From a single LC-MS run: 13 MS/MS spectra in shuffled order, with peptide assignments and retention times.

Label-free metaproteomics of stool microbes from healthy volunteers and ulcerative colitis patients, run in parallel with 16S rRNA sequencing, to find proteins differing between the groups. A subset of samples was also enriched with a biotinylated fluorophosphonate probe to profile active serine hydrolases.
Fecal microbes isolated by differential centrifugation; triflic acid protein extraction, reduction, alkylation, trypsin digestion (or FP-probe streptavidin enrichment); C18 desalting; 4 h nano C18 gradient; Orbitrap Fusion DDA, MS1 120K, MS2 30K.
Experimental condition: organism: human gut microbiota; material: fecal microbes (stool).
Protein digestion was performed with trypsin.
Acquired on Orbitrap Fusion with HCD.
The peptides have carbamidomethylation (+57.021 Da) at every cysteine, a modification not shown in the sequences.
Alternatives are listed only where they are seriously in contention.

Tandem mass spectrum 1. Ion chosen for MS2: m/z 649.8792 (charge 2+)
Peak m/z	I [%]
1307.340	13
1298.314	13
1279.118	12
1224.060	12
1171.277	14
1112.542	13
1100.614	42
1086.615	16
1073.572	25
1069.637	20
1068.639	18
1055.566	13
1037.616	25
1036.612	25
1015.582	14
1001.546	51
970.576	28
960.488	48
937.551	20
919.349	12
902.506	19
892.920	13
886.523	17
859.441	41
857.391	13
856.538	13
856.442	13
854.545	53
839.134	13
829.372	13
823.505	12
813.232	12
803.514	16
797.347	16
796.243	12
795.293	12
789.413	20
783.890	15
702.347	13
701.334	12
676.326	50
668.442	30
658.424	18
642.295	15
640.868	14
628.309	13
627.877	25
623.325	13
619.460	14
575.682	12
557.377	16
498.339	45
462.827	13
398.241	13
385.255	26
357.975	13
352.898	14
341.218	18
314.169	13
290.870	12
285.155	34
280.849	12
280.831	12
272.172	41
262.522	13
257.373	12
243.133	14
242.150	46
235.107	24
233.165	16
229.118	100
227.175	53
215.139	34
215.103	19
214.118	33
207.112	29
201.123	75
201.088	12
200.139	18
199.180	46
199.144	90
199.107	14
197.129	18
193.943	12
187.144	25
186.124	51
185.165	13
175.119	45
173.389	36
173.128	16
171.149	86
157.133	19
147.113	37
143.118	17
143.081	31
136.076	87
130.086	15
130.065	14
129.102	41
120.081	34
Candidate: VVVDAM[Oxidation]GLLLPR (almost certain)
Matched peaks: 171.149 (a2); 175.119 (y1); 199.144 (b2); 272.172 (y2); 385.255 (y3); 498.339 (y4); 640.868 (precursor-H2O(2+)); 668.442 (y6); 886.523 (y8); 937.551 (y9-CH4SO); 1001.546 (y9); 1036.612 (y10-CH4SO); 1037.616 (y10-CH4SO 13C); 1100.614 (y10)
Eluted at 128.6 min

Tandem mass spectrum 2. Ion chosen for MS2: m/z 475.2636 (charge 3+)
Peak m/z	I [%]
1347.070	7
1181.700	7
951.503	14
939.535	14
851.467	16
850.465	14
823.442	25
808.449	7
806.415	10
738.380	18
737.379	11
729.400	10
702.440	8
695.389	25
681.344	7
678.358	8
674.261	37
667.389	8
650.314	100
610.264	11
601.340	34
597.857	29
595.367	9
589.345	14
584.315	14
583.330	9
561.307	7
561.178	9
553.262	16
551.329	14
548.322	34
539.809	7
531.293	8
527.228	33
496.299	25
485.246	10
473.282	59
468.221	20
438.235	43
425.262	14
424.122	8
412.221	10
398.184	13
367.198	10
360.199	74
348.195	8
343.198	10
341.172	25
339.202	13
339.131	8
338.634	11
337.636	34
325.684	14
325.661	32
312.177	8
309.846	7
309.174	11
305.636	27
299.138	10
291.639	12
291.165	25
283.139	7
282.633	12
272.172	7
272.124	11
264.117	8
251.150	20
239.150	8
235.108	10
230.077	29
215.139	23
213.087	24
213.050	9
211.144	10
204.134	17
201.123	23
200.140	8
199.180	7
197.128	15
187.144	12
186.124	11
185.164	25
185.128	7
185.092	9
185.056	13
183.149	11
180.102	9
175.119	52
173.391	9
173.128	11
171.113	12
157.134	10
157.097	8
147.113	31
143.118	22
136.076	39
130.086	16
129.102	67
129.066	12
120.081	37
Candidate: DNVRPLQQLGQR (almost certain)
Matched peaks: 175.119 (y1); 213.050 (b2-NH3); 230.077 (b2); 283.139 (b5-NH3(2+)); 339.202 (internal PLQ); 348.195 (b6(2+)); 360.199 (y3); 412.221 (b7(2+)); 468.221 (b4-NH3); 473.282 (y4); 485.246 (b4); 539.809 (y9-NH3(2+)); 548.322 (y9(2+)); 561.307 (b10(2+)); 584.315 (y5-NH3); 589.345 (y10-NH3(2+)); 597.857 (y10(2+)); 601.340 (y5); 667.389 (a6); 678.358 (b6-NH3); 695.389 (b6); 729.400 (y6); 806.415 (b7-NH3); 823.442 (b7); 939.535 (y8); 951.503 (b8)
Eluted at 50.6 min

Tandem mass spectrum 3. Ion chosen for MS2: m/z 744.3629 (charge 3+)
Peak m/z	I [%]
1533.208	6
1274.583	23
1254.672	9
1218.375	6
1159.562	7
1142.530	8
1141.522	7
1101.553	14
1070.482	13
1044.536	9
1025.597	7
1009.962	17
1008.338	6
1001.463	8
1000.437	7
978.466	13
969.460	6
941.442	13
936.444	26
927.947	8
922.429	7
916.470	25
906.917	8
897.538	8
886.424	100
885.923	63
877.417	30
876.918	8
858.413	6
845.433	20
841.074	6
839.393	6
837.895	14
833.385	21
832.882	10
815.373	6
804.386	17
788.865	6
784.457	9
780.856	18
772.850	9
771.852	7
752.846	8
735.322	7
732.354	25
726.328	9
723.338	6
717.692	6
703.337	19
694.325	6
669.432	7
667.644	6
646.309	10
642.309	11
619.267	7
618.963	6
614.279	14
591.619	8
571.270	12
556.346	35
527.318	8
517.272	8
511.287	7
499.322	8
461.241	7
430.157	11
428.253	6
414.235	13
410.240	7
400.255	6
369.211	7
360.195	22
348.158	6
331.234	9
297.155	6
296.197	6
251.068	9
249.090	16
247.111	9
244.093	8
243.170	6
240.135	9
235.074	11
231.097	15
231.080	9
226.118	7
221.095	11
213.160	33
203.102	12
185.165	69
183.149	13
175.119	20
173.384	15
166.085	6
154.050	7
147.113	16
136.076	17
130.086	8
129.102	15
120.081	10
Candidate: IVM[Oxidation]TPIGTNFAEHTGEVNER (almost certain)
Matched peaks: 120.081 (imm(F)); 175.119 (y1); 185.165 (a2); 213.160 (b2); 296.197 (b3-CH4SO); 348.158 (internal VM[Oxidation]T); 360.195 (b3); 369.211 (internal TPIG); 461.241 (b4); 517.272 (y4); 571.270 (y10(2+)); 646.309 (y5); 703.337 (y6); 771.852 (y14-H2O(2+)); 780.856 (y14(2+)); 804.386 (y7); 876.918 (y16-H2O(2+)); 877.417 (y16-NH3(2+)); 885.923 (y16(2+)); 886.424 (y16(2+) 13C); 936.444 (y17(2+)); 941.442 (y8); 1009.962 (y18(2+)); 1070.482 (y9); 1141.522 (y10); 1142.530 (y10 13C)
Likely co-fragmented peptide: IVDDQAILEDEAR/2 at m/z 743.87, with 619.267 (y5); 642.309 (b6); 732.354 (y6); 845.433 (y7); 916.470 (y8); 1044.536 (y9); 1159.562 (y10); 1274.583 (y11)
Eluted at 91.2 min

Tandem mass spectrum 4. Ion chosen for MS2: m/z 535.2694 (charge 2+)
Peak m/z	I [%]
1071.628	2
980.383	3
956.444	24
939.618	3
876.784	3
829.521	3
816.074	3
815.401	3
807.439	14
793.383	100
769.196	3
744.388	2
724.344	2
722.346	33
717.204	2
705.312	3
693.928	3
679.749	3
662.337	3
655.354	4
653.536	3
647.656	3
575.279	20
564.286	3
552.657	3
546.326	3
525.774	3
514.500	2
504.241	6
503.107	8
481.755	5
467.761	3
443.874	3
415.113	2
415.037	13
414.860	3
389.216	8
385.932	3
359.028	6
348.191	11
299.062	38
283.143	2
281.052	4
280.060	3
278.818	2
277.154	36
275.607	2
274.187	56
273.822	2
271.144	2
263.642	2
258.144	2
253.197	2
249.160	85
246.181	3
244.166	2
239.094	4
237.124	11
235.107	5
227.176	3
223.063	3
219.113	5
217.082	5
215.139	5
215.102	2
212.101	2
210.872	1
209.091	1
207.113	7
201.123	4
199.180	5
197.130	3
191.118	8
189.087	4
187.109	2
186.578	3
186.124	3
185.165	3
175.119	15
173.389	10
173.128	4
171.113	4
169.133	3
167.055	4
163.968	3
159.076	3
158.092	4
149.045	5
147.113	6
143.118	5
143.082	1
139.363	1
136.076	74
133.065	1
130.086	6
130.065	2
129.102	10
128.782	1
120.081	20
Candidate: IYAFADDVR (almost certain)
Matched peaks: 120.081 (imm(F)); 136.076 (imm(Y)); 158.092 (y1-NH3); 175.119 (y1); 187.109 (internal DV-CO); 191.118 (internal AF-CO); 207.113 (internal YA-CO); 215.102 (internal DV); 219.113 (internal AF); 235.107 (internal YA); 249.160 (a2); 274.187 (y2); 277.154 (b2); 348.191 (b3); 389.216 (y3); 504.241 (y4); 575.279 (y5); 722.346 (y6); 793.383 (y7); 956.444 (y8)
Eluted at 81.5 min

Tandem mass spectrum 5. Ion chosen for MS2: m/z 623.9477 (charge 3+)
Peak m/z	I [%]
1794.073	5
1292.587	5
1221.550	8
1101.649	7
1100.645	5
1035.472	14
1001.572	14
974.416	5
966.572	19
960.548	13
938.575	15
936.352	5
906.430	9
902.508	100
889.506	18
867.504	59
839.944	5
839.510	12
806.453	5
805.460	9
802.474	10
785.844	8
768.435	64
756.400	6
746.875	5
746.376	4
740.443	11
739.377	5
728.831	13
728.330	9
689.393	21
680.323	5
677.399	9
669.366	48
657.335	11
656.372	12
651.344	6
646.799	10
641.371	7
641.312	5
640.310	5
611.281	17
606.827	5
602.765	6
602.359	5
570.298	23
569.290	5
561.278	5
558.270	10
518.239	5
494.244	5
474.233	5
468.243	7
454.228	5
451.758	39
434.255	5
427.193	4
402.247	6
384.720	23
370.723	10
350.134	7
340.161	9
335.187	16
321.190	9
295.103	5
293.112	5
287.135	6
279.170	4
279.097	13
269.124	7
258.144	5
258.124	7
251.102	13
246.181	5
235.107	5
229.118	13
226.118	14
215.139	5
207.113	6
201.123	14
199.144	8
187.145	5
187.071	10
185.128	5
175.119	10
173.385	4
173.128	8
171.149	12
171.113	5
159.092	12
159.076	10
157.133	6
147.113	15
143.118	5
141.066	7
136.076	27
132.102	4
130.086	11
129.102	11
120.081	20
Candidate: ADIDYAWEEAHTTYGK (almost certain)
Matched peaks: 129.102 (y1-H2O); 130.086 (y1-NH3); 136.076 (imm(Y)); 147.113 (y1); 159.076 (a2); 159.092 (imm(W)); 187.071 (b2); 468.243 (y4); 518.239 (y9(2+)); 569.290 (y5); 602.765 (y10-NH3(2+)); 611.281 (y10(2+)); 646.799 (y11(2+)); 728.330 (y12(2+)); 728.831 (y12(2+) 13C); 785.844 (y13(2+)); 906.430 (y8); 1035.472 (y9); 1221.550 (y10); 1292.587 (y11)
Eluted at 105.1 min

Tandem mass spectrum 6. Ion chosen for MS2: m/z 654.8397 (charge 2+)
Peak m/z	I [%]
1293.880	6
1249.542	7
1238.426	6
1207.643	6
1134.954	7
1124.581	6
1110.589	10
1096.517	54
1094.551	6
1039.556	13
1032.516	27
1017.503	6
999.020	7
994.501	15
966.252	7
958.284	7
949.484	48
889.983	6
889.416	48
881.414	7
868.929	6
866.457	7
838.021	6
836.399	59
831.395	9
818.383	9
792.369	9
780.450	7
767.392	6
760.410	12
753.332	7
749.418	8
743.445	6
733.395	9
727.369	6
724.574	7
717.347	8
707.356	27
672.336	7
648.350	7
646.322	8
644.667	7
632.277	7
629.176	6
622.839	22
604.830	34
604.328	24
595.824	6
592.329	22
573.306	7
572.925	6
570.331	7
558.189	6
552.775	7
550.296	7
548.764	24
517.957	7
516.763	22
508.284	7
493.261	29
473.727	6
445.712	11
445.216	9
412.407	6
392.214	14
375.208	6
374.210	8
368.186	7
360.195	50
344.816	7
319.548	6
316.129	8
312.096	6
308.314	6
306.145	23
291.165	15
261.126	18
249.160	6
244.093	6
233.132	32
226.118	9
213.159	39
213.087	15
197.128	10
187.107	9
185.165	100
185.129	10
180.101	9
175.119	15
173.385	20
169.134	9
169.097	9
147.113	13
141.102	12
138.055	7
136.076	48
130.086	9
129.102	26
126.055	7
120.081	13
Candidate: VIM[Oxidation]IEDVTTSGK (almost certain)
Matched peaks: 129.102 (y1-H2O); 130.086 (y1-NH3); 147.113 (y1); 185.165 (a2); 187.107 (y2-NH3); 213.159 (b2); 291.165 (y3); 360.195 (b3); 374.210 (internal IM[Oxidation]I); 392.214 (y4); 493.261 (y5); 516.763 (y10-CH4SO(2+)); 548.764 (y10(2+)); 592.329 (y6); 622.839 (precursor-CH4SO(2+)); 646.322 (precursor-NH3(2+)); 707.356 (y7); 717.347 (b6); 818.383 (y8-H2O); 836.399 (y8); 949.484 (y9); 1032.516 (y10-CH4SO); 1096.517 (y10)
Eluted at 71.9 min

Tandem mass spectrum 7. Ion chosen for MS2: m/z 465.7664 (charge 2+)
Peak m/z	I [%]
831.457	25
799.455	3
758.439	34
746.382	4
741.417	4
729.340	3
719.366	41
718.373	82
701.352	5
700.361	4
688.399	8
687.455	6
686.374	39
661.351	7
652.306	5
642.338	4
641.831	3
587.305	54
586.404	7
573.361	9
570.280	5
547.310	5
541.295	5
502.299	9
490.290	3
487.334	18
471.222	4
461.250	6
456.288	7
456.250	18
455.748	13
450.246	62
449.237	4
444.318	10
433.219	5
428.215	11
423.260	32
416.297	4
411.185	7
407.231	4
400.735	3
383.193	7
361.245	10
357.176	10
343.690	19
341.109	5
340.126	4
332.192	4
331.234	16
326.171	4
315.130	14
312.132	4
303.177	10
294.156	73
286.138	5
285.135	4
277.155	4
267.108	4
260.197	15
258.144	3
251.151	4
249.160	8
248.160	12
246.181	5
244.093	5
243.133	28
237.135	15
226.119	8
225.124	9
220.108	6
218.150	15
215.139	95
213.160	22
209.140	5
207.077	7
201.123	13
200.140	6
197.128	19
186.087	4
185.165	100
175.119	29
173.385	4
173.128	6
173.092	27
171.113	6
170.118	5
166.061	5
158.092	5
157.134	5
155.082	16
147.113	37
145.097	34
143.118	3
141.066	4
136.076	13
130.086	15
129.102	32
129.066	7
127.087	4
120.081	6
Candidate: VLGNGELTK (almost certain)
Matched peaks: 129.102 (y1-H2O); 130.086 (y1-NH3); 147.113 (y1); 185.165 (a2); 213.160 (b2); 237.135 (y4-NH3(2+)); 248.160 (y2); 361.245 (y3); 407.231 (y8-H2O(2+)); 490.290 (y4); 547.310 (y5); 661.351 (y6); 700.361 (y7-H2O); 701.352 (y7-NH3); 718.373 (y7); 831.457 (y8)
Likely co-fragmented peptide: EIVHFQR/2 at m/z 464.75, with 175.119 (y1); 243.133 (b2); 303.177 (y2); 450.246 (y3); 587.305 (y4); 686.374 (y5); 799.455 (y6)
Eluted at 27.9 min

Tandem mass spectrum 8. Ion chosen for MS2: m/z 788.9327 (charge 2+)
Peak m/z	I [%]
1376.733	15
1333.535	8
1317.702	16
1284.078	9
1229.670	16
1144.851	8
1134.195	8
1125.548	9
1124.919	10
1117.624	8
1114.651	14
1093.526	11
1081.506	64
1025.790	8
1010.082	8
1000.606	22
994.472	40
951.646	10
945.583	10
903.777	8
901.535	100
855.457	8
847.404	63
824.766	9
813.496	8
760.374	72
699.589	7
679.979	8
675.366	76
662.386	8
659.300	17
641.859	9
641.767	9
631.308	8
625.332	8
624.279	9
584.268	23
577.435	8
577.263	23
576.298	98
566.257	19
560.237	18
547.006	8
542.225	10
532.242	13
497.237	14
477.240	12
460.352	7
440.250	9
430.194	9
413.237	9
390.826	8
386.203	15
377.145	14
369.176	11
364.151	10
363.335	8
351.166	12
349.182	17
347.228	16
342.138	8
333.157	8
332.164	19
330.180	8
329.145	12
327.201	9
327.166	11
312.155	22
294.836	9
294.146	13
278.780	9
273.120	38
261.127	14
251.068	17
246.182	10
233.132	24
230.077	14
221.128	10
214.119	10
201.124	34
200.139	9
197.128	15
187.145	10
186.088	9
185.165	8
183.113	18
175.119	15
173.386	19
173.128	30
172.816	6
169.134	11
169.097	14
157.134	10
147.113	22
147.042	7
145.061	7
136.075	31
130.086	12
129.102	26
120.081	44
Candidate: VTFDNVLLVGGDTVK (almost certain)
Matched peaks: 120.081 (imm(F)); 129.102 (y1-H2O); 130.086 (y1-NH3); 147.113 (y1); 173.128 (a2); 183.113 (b2-H2O); 201.124 (b2); 214.119 (internal VGG); 230.077 (internal GGD); 246.182 (y2); 327.201 (internal NVL); 329.145 (internal DNV); 330.180 (b3-H2O); 347.228 (y3); 364.151 (internal TFD); 377.145 (internal FDN); 560.237 (b5-NH3); 576.298 (y6); 577.263 (b5); 659.300 (b6-NH3); 675.366 (y7); 901.535 (y9); 1000.606 (y10); 1114.651 (y11); 1229.670 (y12); 1376.733 (y13)
Eluted at 149.7 min

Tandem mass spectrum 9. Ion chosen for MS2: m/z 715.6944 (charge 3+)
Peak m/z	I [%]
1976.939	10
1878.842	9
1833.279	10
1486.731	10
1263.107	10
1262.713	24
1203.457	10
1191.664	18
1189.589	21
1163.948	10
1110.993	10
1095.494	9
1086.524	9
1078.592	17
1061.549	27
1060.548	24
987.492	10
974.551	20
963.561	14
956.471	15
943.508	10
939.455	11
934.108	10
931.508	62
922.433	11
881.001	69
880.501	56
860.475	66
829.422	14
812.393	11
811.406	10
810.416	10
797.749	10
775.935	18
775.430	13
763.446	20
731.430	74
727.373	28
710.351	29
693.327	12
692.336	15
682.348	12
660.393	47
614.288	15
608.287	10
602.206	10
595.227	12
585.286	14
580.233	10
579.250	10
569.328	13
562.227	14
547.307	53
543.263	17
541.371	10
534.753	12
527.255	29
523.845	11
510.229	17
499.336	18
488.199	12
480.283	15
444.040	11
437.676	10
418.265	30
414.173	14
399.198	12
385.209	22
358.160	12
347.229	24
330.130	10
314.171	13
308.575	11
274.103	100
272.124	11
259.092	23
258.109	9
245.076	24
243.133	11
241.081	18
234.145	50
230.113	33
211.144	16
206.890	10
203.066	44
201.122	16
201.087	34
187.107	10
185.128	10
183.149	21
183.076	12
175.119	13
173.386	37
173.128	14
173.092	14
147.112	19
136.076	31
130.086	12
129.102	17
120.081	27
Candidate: LGNNQSITQEEAEALEAISK (almost certain)
Matched peaks: 129.102 (y1-H2O); 130.086 (y1-NH3); 147.112 (y1); 201.122 (y4-NH3(2+)); 234.145 (y2); 272.124 (internal AEA); 314.171 (internal EAL); 330.130 (internal EEA); 347.229 (y3); 385.209 (internal AEAL); 399.198 (b4); 414.173 (internal GNNQ); 418.265 (y4); 488.199 (internal TQEE); 510.229 (b5-NH3); 527.255 (b5); 547.307 (y5); 614.288 (b6); 660.393 (y6); 710.351 (b7-NH3); 727.373 (b7); 731.430 (y7); 810.416 (b8-H2O); 860.475 (y8); 931.508 (y9); 939.455 (b9-NH3); 956.471 (b9); 1060.548 (y10); 1061.549 (y10 13C); 1189.589 (y11)
Eluted at 163.8 min

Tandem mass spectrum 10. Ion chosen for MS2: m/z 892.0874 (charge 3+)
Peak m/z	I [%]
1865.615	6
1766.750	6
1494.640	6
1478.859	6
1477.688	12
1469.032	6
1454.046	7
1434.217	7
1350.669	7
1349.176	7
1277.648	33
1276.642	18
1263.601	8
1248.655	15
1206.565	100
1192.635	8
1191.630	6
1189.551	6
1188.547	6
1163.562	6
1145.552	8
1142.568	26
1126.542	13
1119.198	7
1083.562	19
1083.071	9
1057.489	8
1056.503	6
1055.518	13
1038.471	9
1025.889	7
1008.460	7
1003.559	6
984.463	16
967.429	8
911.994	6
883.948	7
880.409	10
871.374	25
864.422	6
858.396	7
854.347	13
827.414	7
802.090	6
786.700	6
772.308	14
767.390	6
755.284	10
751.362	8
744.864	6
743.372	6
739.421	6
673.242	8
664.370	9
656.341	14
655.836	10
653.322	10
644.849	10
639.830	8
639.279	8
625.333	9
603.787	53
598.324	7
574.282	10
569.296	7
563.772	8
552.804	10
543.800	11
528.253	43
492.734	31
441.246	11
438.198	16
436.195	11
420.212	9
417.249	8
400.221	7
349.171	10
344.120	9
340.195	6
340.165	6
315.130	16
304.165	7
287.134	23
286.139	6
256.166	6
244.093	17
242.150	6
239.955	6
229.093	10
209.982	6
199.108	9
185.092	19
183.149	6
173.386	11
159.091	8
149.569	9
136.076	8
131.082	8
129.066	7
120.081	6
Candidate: NNDEAEVVLAAAGDVPTQEIM[Oxidation]AASDK (almost certain)
Matched peaks: 229.093 (b2); 244.093 (internal AGD); 256.166 (internal LAA); 315.130 (internal AAGD); 344.120 (b3); 349.171 (y3); 420.212 (y4); 569.296 (internal PTQEI); 574.282 (y6-CH4SO); 603.787 (y11(2+)); 653.322 (y12(2+)); 673.242 (b6); 751.362 (y7); 755.284 (b7-NH3); 772.308 (b7); 854.347 (b8-NH3); 871.374 (b8); 880.409 (y8); 967.429 (b9-NH3); 984.463 (b9); 1008.460 (y9); 1038.471 (b10-NH3); 1126.542 (b11); 1142.568 (y11-CH4SO); 1188.547 (y11-H2O); 1189.551 (y11-H2O 13C); 1206.565 (y11); 1477.688 (y14)
Eluted at 174.0 min

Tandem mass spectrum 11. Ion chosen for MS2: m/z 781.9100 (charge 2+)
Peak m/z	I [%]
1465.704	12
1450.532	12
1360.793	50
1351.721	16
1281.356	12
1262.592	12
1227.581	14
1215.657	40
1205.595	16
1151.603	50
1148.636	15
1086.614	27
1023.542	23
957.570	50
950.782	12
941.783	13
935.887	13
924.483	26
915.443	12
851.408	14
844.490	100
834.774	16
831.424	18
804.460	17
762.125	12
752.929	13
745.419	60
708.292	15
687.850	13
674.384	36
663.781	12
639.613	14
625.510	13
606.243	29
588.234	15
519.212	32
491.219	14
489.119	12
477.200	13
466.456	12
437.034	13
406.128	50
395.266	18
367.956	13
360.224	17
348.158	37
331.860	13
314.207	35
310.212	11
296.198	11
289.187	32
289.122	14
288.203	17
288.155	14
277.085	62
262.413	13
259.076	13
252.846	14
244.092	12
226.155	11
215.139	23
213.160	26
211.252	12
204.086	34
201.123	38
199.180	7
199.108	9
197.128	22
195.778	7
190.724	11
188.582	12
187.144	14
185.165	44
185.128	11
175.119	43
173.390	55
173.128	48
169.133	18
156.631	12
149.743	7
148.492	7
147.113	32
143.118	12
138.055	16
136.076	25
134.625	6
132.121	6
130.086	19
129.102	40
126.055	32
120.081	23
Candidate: SIM[Oxidation]EEIVANSLAAAK (almost certain)
Matched peaks: 129.102 (y1-H2O); 130.086 (y1-NH3); 147.113 (y1); 173.128 (a2); 201.123 (b2); 289.187 (y3); 348.158 (b3); 360.224 (y4); 406.128 (internal M[Oxidation]EE); 477.200 (b4); 519.212 (internal IM[Oxidation]EE); 588.234 (b5-H2O); 606.243 (b5); 674.384 (y7); 745.419 (y8); 844.490 (y9); 957.570 (y10); 1086.614 (y11); 1215.657 (y12)
Eluted at 133.2 min

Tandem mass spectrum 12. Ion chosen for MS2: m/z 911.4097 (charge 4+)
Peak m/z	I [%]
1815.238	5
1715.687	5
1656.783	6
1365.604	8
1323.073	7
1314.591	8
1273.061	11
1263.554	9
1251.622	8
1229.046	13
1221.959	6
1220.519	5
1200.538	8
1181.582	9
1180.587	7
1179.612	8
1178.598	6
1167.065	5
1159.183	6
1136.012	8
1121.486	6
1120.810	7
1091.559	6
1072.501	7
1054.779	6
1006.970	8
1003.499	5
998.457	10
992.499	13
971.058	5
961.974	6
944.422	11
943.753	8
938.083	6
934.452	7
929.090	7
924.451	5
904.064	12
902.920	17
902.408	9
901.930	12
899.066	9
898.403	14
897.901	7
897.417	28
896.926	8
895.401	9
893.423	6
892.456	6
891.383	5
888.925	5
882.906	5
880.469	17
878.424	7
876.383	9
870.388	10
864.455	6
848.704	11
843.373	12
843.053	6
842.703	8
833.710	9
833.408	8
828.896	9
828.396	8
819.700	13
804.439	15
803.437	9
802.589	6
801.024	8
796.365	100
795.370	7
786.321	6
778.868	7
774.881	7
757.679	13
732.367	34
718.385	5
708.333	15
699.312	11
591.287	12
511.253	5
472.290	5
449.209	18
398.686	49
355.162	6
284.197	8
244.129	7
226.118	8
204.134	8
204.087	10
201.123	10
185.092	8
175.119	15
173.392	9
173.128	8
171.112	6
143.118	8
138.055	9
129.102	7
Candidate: GLIYDRPNHDNFNVHGYEEEGSTTTPYDM[Oxidation]VR (almost certain)
Matched peaks: 143.118 (a2); 171.112 (b2); 175.119 (y1); 284.197 (b3); 398.686 (y6(2+)); 449.209 (y7(2+)); 591.287 (b10(2+)); 699.312 (y5); 718.385 (b6); 732.367 (y6-CH4SO); 757.679 (b19(3+)); 778.868 (b13(2+)); 796.365 (y6); 819.700 (b21(3+)); 828.396 (b14(2+)); 828.896 (b14(2+) 13C); 848.704 (b22(3+)); 896.926 (b15(2+)); 897.417 (y7); 998.457 (y8); 1006.970 (b17(2+)); 1136.012 (b19(2+)); 1181.582 (b10); 1200.538 (b20(2+)); 1220.519 (b21-NH3(2+)); 1229.046 (b21(2+)); 1263.554 (b22-H2O(2+)); 1323.073 (b23(2+))
Eluted at 114.4 min

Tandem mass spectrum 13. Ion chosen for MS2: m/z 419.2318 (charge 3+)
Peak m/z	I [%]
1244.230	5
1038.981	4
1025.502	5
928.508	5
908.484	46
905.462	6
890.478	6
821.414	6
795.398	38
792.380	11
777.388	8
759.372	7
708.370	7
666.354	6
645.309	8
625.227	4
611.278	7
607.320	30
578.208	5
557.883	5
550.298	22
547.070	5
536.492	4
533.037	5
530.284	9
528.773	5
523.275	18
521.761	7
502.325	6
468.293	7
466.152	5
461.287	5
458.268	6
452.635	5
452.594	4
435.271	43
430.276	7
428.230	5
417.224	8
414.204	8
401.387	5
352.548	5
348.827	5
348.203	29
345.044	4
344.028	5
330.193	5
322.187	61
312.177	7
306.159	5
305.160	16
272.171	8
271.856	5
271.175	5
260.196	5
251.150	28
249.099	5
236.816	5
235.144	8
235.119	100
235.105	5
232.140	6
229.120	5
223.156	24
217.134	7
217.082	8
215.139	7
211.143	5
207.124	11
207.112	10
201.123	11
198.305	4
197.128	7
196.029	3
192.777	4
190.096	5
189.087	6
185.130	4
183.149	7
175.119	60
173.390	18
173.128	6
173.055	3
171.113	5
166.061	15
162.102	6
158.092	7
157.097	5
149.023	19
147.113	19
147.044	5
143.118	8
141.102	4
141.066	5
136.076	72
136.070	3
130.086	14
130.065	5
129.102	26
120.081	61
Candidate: IPHISTGDIFR (almost certain)
Matched peaks: 120.081 (imm(F)); 158.092 (y1-NH3); 175.119 (y1); 183.149 (a2); 211.143 (b2); 305.160 (y2-NH3); 322.187 (y2); 330.193 (b3-H2O); 348.203 (b3); 435.271 (y3); 461.287 (b4); 523.275 (y9(2+)); 550.298 (y4); 607.320 (y5); 708.370 (y6); 777.388 (y7-H2O); 795.398 (y7); 821.414 (b8); 890.478 (y8-H2O); 908.484 (y8)
Eluted at 99.8 min